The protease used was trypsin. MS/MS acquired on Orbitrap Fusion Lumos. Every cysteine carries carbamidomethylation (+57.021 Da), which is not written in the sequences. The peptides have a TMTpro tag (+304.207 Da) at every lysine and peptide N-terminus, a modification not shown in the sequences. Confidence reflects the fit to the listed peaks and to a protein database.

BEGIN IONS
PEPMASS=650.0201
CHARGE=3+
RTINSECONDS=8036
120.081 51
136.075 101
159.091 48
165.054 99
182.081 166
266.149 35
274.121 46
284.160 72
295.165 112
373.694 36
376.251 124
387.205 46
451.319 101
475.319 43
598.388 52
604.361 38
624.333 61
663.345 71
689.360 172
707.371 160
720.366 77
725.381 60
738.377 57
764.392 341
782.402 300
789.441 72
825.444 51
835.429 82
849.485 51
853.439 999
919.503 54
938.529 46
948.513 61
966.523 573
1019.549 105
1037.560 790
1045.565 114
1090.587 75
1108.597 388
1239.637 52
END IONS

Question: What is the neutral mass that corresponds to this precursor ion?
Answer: (m/z − 1.00728) × 3 = 1947.038 Da.

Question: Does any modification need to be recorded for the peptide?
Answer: Yes. The peptide carries the following: oxidation on M2.

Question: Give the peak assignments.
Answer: 136.08 Imm-Y | 182.08 y1 | 274.12 internal AAM | 295.17 y2 | 376.25 b1 | 387.21 internal IAAM | 624.33 b3 | 707.37 b4-H2O | 725.38 b4 | 764.39 b5-H2O | 782.40 b5 | 789.44 b6-CH4SO | 825.44 a6 | 835.43 b6-H2O | 853.44 b6 | 938.53 a7 | 948.51 b7-H2O | 966.52 b7 | 1019.55 b8-H2O | 1037.56 b8 | 1090.59 b9-H2O | 1108.60 b9 | 1239.64 b10

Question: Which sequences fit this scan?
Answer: {"AM[Oxidation]TTGAIAAMLSTILY": 0.99}

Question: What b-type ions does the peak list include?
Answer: b1, b3, b4, b5, b6, b7, b8, b9 and b10.

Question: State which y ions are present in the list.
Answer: y1 and y2.

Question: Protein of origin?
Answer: Proteasome subunit beta type-1 (Psmb1, O09061), residues 109 to 124.

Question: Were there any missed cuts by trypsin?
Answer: No, none.